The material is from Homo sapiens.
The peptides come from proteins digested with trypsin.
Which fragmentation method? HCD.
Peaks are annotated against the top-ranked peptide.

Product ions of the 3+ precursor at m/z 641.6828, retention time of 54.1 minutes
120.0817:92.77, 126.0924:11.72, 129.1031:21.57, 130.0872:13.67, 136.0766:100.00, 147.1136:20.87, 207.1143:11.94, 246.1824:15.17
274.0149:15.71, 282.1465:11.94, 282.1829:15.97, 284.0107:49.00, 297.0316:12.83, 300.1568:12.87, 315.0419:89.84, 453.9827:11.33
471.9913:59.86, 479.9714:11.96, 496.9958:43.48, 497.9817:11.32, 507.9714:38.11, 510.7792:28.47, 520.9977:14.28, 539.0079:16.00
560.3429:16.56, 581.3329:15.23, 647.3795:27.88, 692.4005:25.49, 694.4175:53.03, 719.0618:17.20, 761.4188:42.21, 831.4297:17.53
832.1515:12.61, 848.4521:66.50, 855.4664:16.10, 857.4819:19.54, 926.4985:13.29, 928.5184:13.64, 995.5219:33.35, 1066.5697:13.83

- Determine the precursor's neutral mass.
  1922.027 Da, obtained as 3 × (m/z − 1.00728).

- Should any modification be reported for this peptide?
  Yes, the peptide has acetylation on the N-terminus.

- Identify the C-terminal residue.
  Lysine [K].

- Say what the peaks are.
  147.11 y1 +K, 246.18 y2 +V, 560.34 y5 +SQV, 647.38 y6 +S, 761.42 y7 +N, 848.45 y8 +S, 995.52 y9 +F, 300.16 b2 +(ac)-EK, 581.33 b5 +PLA, 694.42 b6 +L, 857.48 b7 +Y, 928.52 b8 +A, 129.10 y1-H2O, 130.09 y1-NH3, 831.43 y8-NH3, 282.15 b2-H2O, 282.18 internal-PLA, 120.08 imm F, 136.08 imm Y

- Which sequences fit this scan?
  (ac)-EKPLALYAFSNSSQVVK (0.99)

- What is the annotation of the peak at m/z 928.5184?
  What appears at m/z 928.5184 is b8, namely the first 8 residues (EKPLALYA), charge 1+.

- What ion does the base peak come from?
  Assignment for m/z 136.0766: imm Y, i.e. the immonium ion of tyrosine.

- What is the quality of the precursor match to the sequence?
  Calc. m/z 641.6789, error +6.0 ppm.